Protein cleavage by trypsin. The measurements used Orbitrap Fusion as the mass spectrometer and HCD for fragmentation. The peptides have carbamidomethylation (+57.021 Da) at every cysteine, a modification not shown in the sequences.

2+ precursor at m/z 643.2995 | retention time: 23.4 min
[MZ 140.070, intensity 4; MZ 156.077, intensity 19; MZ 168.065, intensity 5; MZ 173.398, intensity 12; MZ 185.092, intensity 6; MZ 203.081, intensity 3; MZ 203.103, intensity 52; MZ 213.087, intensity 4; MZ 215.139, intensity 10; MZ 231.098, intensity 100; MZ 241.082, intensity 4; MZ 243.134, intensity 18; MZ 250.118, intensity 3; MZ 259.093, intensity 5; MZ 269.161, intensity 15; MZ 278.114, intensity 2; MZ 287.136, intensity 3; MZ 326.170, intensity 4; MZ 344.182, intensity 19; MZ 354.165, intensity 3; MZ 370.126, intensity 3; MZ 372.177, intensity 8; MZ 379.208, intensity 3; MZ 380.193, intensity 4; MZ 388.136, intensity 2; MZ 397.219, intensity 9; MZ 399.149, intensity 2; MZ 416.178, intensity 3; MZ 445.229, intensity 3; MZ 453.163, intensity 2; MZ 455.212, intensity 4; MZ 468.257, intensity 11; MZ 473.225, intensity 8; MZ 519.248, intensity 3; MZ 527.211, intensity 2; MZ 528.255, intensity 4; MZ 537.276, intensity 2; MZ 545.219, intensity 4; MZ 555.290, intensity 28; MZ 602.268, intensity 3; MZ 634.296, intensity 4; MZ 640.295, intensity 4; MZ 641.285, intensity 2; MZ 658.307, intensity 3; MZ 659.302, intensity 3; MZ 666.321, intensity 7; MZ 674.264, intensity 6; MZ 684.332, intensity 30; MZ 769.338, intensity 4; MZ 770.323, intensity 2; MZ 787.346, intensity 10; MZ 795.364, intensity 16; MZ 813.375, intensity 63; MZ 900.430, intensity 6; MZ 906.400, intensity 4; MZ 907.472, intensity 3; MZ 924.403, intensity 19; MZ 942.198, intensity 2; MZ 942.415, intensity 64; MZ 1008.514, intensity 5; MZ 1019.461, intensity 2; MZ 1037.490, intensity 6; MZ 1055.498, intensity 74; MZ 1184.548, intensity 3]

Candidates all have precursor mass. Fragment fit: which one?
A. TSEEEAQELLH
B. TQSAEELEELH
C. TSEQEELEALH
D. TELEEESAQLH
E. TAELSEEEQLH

Candidate D: TELEEESAQLH. Matched b and y ions: 3 for A, 3 for B, 3 for C, 15 for D and 4 for E.

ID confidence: high
What each peak is: y1 (156.077); y2 (269.161); y3 (397.219); y4 (468.257); y5 (555.290); y6 (684.332); y7 (813.375); y8 (942.415); y9 (1055.498); y9^2+ (528.255); y10 (1184.548); b2 (231.098); b3 (344.182); b4 (473.225); b5 (602.268); y3-H2O (379.208); y3-NH3 (380.193); y5-H2O (537.276); y6-H2O (666.321); y7-H2O (795.364); y8-H2O (924.403); y9-H2O (1037.490); y9-H2O^2+ (519.248); b2-H2O (213.087); b3-H2O (326.170); b4-H2O (455.212); a2 (203.103); a4 (445.229); precursor-H2O^2+ (634.296); int EL-CO (215.139); int EE-H2O (241.082); int EL (243.134); int EE (259.093); int SAQ (287.136); int ELE-H2O (354.165); int EEE-H2O (370.126); int ELE (372.177); int EEE (388.136); int ESAQ (416.178)